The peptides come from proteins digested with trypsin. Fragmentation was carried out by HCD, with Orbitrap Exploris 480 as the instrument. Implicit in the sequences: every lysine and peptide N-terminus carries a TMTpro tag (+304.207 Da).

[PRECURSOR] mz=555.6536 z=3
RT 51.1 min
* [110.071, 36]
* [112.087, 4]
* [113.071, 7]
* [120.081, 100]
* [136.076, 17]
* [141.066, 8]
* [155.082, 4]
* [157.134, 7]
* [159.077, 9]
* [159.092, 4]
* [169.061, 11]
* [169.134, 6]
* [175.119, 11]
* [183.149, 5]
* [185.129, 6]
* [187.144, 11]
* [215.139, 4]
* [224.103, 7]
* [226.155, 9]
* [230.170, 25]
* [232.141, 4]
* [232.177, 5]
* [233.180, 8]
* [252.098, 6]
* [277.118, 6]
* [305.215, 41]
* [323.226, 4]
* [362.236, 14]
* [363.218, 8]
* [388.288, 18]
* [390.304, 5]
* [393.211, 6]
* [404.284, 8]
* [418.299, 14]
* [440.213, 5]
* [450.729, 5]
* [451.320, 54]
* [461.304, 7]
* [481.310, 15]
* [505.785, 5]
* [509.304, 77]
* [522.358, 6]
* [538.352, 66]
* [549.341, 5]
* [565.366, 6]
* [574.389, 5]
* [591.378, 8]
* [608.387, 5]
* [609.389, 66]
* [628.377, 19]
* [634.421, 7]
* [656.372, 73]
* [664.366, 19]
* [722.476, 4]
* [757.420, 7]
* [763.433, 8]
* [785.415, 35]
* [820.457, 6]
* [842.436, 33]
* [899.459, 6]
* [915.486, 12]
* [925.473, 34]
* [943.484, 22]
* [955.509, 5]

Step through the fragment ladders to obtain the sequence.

In neutral form, the 3+ precursor at m/z 555.6536 has a mass of 1663.939 Da.

y-ion series, C-terminus onward, starting at 19.018 (water plus a proton):
y1 451.320: +432.302 = K(+304.21)
y2 538.352: +87.032 = S
y3 609.389: +71.037 = A
y4 722.476: +113.087 = L/I
MH+ minus the last y ion: 942.47 = a gap, not read here

b series | from N-terminus | start H+ (1.007):
b1 362.236: +361.229 = G with the terminal +304.21
b2 509.304: +147.068 = F
b3 656.372: +147.068 = F
b4 785.415: +129.043 = E
b5 842.436: +57.021 = G
b6 943.484: +101.048 = T

Peptide match GFFEGTIASK; calc. mass 1663.943 Da. The steps do not tell L from I, so the letters chosen there are not shown by the ladders.

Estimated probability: 99%
Annotated peaks:
120.081,F immonium
141.066,internal-GT-H2O
157.134,internal-IA-CO
159.077,internal-GT
185.129,internal-IA
187.144,internal-TI-CO
215.139,internal-TI
277.118,internal-FE
305.215,whole tag
362.236,b1
451.320,y1
481.310,a2
509.304,b2
538.352,y2
591.378,y3-H2O
609.389,y3
628.377,a3
656.372,b3
722.476,y4
757.420,a4
785.415,b4
842.436,b5
915.486,a6
925.473,b6-H2O
943.484,b6